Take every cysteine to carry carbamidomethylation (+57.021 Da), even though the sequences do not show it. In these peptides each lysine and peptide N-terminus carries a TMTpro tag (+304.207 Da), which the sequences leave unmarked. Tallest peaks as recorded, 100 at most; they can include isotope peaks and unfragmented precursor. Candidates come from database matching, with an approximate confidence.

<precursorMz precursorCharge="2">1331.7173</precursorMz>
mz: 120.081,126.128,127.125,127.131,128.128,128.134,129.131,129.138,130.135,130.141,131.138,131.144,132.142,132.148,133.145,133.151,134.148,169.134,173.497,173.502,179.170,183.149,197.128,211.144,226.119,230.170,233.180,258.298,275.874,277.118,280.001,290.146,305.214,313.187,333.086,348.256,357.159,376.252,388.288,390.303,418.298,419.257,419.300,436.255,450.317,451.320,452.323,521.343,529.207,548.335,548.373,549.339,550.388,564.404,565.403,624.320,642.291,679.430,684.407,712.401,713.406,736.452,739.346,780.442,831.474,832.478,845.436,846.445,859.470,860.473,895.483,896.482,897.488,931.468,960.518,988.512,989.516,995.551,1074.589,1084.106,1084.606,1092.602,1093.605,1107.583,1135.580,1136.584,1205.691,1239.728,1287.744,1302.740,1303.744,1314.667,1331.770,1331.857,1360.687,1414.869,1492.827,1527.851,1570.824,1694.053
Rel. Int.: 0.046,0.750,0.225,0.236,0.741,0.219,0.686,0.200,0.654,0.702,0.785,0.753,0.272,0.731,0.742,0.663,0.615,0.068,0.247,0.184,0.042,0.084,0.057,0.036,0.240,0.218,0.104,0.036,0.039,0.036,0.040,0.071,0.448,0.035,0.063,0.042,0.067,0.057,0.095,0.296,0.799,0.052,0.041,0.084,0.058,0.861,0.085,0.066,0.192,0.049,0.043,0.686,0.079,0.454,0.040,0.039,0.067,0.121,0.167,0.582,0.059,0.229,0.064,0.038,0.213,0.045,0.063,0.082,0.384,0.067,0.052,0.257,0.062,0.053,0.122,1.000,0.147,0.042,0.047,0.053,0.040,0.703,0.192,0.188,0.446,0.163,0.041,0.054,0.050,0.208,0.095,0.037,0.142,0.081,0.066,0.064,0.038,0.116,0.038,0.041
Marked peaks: {"451.320": "y1+", "564.404": "y2+", "679.430": "y3+", "736.452": "y4+", "896.482": "y5+", "995.551": "y6+", "1092.602": "y7+", "1205.691": "y8+", "1302.740": "y9+", "1527.851": "y11+", "418.298": "b1+", "549.339": "b2+", "712.401": "b3+", "859.470": "b4+", "988.512": "b5+", "1135.580": "b6+", "1360.687": "b8+", "1570.824": "b10+", "1074.589": "y7-H2O+", "390.303": "a1+", "521.343": "a2+", "684.407": "a3+", "831.474": "a4+", "960.518": "a5+", "1107.583": "a6+", "169.134": "internal PV-CO", "183.149": "internal PL-CO", "197.128": "internal PV", "211.144": "internal PL", "226.119": "internal PQ", "277.118": "internal FE", "333.086": "internal CGD", "357.159": "internal PVC", "436.255": "internal PQPL", "529.207": "internal PVCGD", "624.320": "internal PLPVCG", "642.291": "internal PVCGDI", "120.081": "imm. F", "305.214": "intact tag", "126.128": "reporter ion", "127.125": "reporter ion", "127.131": "reporter ion", "128.128": "reporter ion", "128.134": "reporter ion", "129.131": "reporter ion", "129.138": "reporter ion", "130.135": "reporter ion", "130.141": "reporter ion", "131.138": "reporter ion", "131.144": "reporter ion", "132.142": "reporter ion", "132.148": "reporter ion", "133.145": "reporter ion", "133.151": "reporter ion", "134.148": "reporter ion", "419.300": "b1+ 13C", "452.323": "y1+ 13C", "565.403": "y2+ 13C", "713.406": "b3+ 13C", "832.478": "a4+ 13C", "860.473": "b4+ 13C", "897.488": "y5+ 13C", "989.516": "b5+ 13C", "1093.605": "y7+ 13C", "1136.584": "b6+ 13C", "1303.744": "y9+ 13C"}
Peptide candidates:
#1 LMYFEFPQPLPVCGDIK	secure
Share of listed intensity explained: 89%; From protein: Phosphatidylinositol 3,4,5-trisphosphate 3-phosphatase and dual-specificity protein phosphatase PTEN (Pten, O54857); Species: Rattus norvegicus; Precursor neutral mass: 2661.420 Da; Order taken from the database: P7-Q8

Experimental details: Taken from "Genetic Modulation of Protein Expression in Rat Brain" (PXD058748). The sample was obtained from Rattus norvegicus. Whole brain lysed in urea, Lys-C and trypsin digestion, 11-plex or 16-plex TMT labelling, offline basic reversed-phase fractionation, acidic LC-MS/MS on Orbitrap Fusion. Sample conditions: material: whole brain. Digestion enzyme: trypsin. The mass spectrometer used was Orbitrap Fusion, with HCD as the fragmentation method.